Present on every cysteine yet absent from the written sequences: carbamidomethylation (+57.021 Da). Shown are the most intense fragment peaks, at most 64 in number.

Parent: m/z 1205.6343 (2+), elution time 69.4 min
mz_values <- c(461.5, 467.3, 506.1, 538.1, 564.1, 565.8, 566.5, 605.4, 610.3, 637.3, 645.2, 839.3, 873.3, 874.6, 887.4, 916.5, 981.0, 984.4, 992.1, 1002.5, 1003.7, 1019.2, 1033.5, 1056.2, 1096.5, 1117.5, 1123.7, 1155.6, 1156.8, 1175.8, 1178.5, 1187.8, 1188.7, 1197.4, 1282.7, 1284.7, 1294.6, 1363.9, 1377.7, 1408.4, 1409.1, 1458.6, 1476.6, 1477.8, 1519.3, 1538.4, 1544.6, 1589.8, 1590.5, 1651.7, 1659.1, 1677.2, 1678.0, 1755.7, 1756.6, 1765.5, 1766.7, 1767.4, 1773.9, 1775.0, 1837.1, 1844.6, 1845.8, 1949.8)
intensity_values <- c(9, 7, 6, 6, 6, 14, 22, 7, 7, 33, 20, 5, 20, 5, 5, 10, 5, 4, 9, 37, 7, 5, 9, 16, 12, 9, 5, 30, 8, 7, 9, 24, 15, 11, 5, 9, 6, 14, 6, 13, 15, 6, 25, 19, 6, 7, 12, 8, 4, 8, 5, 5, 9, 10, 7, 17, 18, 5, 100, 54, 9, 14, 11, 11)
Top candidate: VAEEHAPSIVFIDEIDAIGTKR (very likely)
Monoisotopic mass: 2409.2540 Da | Intensity explained: 55% | Bonds covered: 11 of 21 | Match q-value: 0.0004 | Protein's organism: Homo sapiens | Measured neutral mass: 2409.254 Da | Order taken from the database: V1-E3, E4-H5, P7-S8, F11-I12, I15-D16, A17-I18, G19-R22
Fragment matches: a5 at 538.1, b6 at 637.3, y6 at 645.2, y8 at 873.3, y16²⁺ at 887.4, y9-H2O at 984.4, y9 at 1002.5, b10 at 1033.5, y19²⁺ at 1056.2, y10 at 1117.5, y12 at 1377.7, b13 at 1408.4, y13-H2O at 1458.6, y13 at 1476.6, y13 M+1 at 1477.8, y14 at 1589.8, y16-H2O at 1755.7, y16-H2O M+1 at 1756.6, b16 at 1765.5, b16 M+1 at 1766.7, y16 at 1773.9, y16 M+1 at 1775.0, y17 at 1844.6, b18 at 1949.8

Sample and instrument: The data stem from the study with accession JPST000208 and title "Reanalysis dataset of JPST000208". Derived from Homo sapiens. Sample details: material: cultured cells; health: colorectal cancer; mixed cell lines: SW480 (non-metastatic) and SW620 (metastatic). The peptides come from proteins digested with trypsin. The instrument in this experiment was LTQ Orbitrap Velos. Low-resolution MS/MS; allow 0.5 m/z on fragment masses.